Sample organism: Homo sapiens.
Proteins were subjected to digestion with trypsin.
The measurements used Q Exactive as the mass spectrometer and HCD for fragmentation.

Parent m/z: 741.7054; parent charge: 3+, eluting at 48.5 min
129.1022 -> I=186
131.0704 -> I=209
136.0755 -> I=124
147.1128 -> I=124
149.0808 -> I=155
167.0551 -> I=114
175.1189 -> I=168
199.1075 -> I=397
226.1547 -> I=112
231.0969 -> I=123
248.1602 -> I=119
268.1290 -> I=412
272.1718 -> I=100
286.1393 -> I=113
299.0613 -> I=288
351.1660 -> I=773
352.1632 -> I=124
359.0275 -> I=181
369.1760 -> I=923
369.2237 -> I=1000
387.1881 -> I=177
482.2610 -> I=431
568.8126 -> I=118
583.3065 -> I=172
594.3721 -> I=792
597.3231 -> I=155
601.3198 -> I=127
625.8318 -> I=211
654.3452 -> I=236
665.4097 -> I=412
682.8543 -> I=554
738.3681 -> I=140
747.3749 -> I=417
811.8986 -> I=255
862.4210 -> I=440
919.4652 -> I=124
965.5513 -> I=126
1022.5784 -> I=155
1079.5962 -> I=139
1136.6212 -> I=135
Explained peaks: [(175.1189, "y1 +R"), (272.1718, "y2 +P"), (369.2237, "y3 +P"), (594.3721, "y5 +PK"), (665.4097, "y6 +A"), (965.5513, "y10"), (1022.5784, "y11 +G"), (1079.5962, "y12 +G"), (1136.6212, "y13 +G"), (568.8126, "y13²⁺"), (597.3231, "y14²⁺ +G"), (625.8318, "y15²⁺ +G"), (654.3452, "y16²⁺ +G"), (682.8543, "y17²⁺ +G"), (747.3749, "y18²⁺ +E"), (811.8986, "y19²⁺ +E"), (862.4210, "y20²⁺ +T"), (199.1075, "b2 +(+27.99)-VA"), (286.1393, "b3 +S"), (387.1881, "b4 +T"), (601.3198, "b6 +LT"), (738.3681, "y18-H2O²⁺"), (268.1290, "b3-H2O"), (369.1760, "b4-H2O"), (482.2610, "b5-H2O"), (583.3065, "b6-H2O"), (226.1547, "internal PK"), (231.0969, "internal TE")]
Peptide: (+27.99)-VASTLTEEGGGGGGGGGSVAPKPPR
Reliability: 90%
Alternatives: -
PTMs: formylation on the N-terminus
Elemental formula: C92H151N29O35
Theoretical neutral mass: 2222.0927 Da
Error: +0.7 ppm
Matched intensity: 77%
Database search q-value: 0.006
Source protein: Zinc finger protein 384 (ZNF384, Q8TF68)
Protein positions: 168-192
Organism: Homo sapiens
Measured neutral mass: 2222.094 Da
Residues whose order the peaks leave open: V1-A2, G16-V19, P21-K22